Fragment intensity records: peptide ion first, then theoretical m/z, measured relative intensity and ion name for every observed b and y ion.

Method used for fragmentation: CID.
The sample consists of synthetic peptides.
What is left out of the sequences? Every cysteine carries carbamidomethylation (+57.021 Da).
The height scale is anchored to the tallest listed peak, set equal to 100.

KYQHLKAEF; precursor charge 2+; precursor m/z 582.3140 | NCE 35
[166.086,1] (y1+)
[247.634,1] (y4++)
[292.166,5] (b2+)
[295.129,2] (y2+)
[304.176,1] (y5++)
[335.687,1] (b5++)
[366.166,3] (y3+)
[372.706,1] (y6++)
[399.735,9] (b6++)
[420.224,3] (b3+)
[435.253,11] (b7++)
[494.261,22] (y4+)
[499.775,100] (b8++)
[518.267,16] (y8++)
[557.283,13] (b4+)
[607.345,10] (y5+)
[670.367,27] (b5+)
[744.404,15] (y6+)
[798.462,27] (b6+)
[869.499,16] (b7+)
[872.462,8] (y7+)
[998.542,1] (b8+)
[1035.526,13] (y8+)

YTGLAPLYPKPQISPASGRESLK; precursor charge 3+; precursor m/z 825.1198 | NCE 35
[260.197,1] (y2+)
[265.118,2] (b2+)
[322.140,3] (b3+)
[345.201,1] (y6++)
[347.229,2] (y3+)
[424.235,1] (y8++)
[435.224,5] (b4+)
[472.762,4] (y9++)
[476.271,5] (y4+)
[506.261,17] (b5+)
[516.278,4] (y10++)
[601.334,2] (b11++)
[603.314,3] (b6+)
[632.373,1] (y5+)
[665.364,2] (b12++)
[685.375,7] (y13++)
[689.394,3] (y6+)
[716.398,6] (b7+)
[749.423,6] (y14++)
[765.422,8] (b14++)
[776.426,4] (y7+)
[797.949,100] (y15++)
[813.948,11] (b15++)
[847.463,3] (y8+)
[849.467,2] (b16++)
[879.461,27] (b8+)
[879.481,27] (y16++)
[921.493,5] (b18++)
[936.023,8] (y17++)
[944.516,9] (y9+)
[976.514,9] (b9+)
[999.544,1] (b19++)
[1031.548,6] (y10+)
[1064.065,2] (b20++)
[1076.610,3] (y20++)
[1107.581,2] (b21++)
[1144.632,1] (y11+)
[1155.644,2] (y22++)
[1164.123,2] (b22++)
[1201.662,1] (b11+)
[1272.691,1] (y12+)
[1329.720,1] (b12+)
[1369.743,1] (y13+)
[1442.804,1] (b13+)
[1497.838,1] (y14+)
[1529.836,1] (b14+)
[1594.891,2] (y15+)

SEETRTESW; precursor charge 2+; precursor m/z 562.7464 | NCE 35
[205.097,34] (y1+)
[217.082,34] (b2+)
[292.129,77] (y2+)
[302.140,1] (b5++)
[339.664,1] (y5++)
[346.124,9] (b3+)
[352.664,1] (b6++)
[421.172,4] (y3+)
[447.172,9] (b4+)
[454.709,8] (y7++)
[460.701,9] (b8++)
[519.230,3] (y8++)
[522.219,18] (y4+)
[603.273,34] (b5+)
[678.321,27] (y5+)
[704.321,13] (b6+)
[779.368,34] (y6+)
[833.364,100] (b7+)
[908.411,70] (y7+)
[920.396,87] (b8+)
[1037.453,1] (y8+)

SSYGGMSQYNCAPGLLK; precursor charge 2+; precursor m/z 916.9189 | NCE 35
[260.197,2] (y2+)
[338.135,1] (b3+)
[373.281,3] (y3+)
[395.156,1] (b4+)
[430.302,3] (y4+)
[452.178,2] (b5+)
[518.268,3] (y9++)
[527.355,100] (y5+)
[582.298,1] (y10++)
[583.218,7] (b6+)
[598.392,24] (y6+)
[625.814,3] (y11++)
[670.250,4] (b7+)
[691.334,1] (y12++)
[719.844,3] (y13++)
[748.355,27] (y14++)
[758.423,20] (y7+)
[798.309,14] (b8+)
[829.887,56] (y15++)
[872.466,50] (y8+)
[873.403,30] (y16++)
[961.372,12] (b9+)
[1035.529,58] (y9+)
[1075.415,9] (b10+)
[1163.588,27] (y10+)
[1235.446,12] (b11+)
[1250.620,58] (y11+)
[1306.483,46] (b12+)
[1381.660,8] (y12+)
[1403.536,1] (b13+)
[1438.682,6] (y13+)
[1460.557,2] (b14+)
[1495.703,7] (y14+)
[1573.641,13] (b15+)
[1658.766,1] (y15+)
[1686.725,13] (b16+)

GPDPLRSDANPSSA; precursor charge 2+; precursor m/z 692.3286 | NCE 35
[264.119,2] (y3+)
[270.108,5] (b3+)
[361.172,39] (y4+)
[362.193,5] (b7++)
[367.161,2] (b4+)
[455.225,1] (b9++)
[475.215,8] (y5+)
[480.245,1] (b5+)
[509.252,1] (y10++)
[512.246,3] (b10++)
[546.252,7] (y6+)
[557.778,29] (y11++)
[560.773,13] (b11++)
[604.289,49] (b12++)
[615.291,1] (y12++)
[636.346,9] (b6+)
[647.805,46] (b13++)
[661.279,9] (y7+)
[663.818,3] (y13++)
[723.378,3] (b7+)
[748.311,3] (y8+)
[838.405,12] (b8+)
[904.412,3] (y9+)
[909.442,14] (b9+)
[1017.496,1] (y10+)
[1023.485,100] (b10+)
[1114.549,12] (y11+)
[1120.538,1] (b11+)
[1207.570,2] (b12+)
[1229.576,1] (y12+)
[1294.602,1] (b13+)

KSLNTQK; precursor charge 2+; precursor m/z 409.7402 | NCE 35
[147.113,5] (y1+)
[216.134,3] (b2+)
[272.658,1] (b5++)
[302.177,1] (y5++)
[345.693,1] (y6++)
[376.219,4] (y3+)
[443.261,1] (b4+)
[490.262,4] (y4+)
[544.309,2] (b5+)
[603.346,21] (y5+)
[672.367,19] (b6+)
[690.378,100] (y6+)

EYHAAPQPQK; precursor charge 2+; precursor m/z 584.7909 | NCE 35
[275.171,2] (y2+)
[293.113,1] (b2+)
[335.153,1] (b6++)
[370.208,1] (y7++)
[372.224,36] (y3+)
[399.182,1] (b7++)
[430.172,28] (b3+)
[438.738,100] (y8++)
[500.283,2] (y4+)
[501.209,18] (b4+)
[511.738,1] (b9++)
[520.270,25] (y9++)
[572.246,31] (b5+)
[597.336,55] (y5+)
[668.373,46] (y6+)
[669.299,17] (b6+)
[739.410,54] (y7+)
[797.358,22] (b7+)
[876.469,5] (y8+)
[894.410,1] (b8+)
[1022.469,7] (b9+)

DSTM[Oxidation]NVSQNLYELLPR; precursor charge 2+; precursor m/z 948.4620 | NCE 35
[272.172,67] (y2+)
[385.256,100] (y3+)
[451.149,2] (b4+)
[498.340,59] (y4+)
[509.290,8] (y8++)
[573.319,4] (y9++)
[627.382,91] (y5+)
[664.261,74] (b6+)
[666.370,13] (y11++)
[723.391,7] (y12++)
[751.293,30] (b7+)
[790.446,76] (y6+)
[796.909,19] (y13++)
[903.530,94] (y7+)
[993.394,9] (b9+)
[1017.573,64] (y8+)
[1106.478,26] (b10+)
[1145.631,8] (y9+)
[1232.663,64] (y10+)
[1398.584,16] (b12+)
[1511.668,11] (b13+)
[1592.810,24] (y13+)
[1624.752,22] (b14+)

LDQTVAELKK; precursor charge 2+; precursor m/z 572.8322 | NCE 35
[229.118,15] (b2+)
[275.208,9] (y2+)
[344.224,1] (y6++)
[357.177,15] (b3+)
[388.292,27] (y3+)
[394.747,1] (y7++)
[458.225,15] (b4+)
[458.777,89] (y8++)
[516.290,66] (y9++)
[517.334,28] (y4+)
[557.293,15] (b5+)
[588.372,100] (y5+)
[628.330,4] (b6+)
[687.440,66] (y6+)
[757.373,11] (b7+)
[788.488,90] (y7+)
[870.457,13] (b8+)
[916.546,32] (y8+)
[998.552,6] (b9+)
[1031.573,12] (y9+)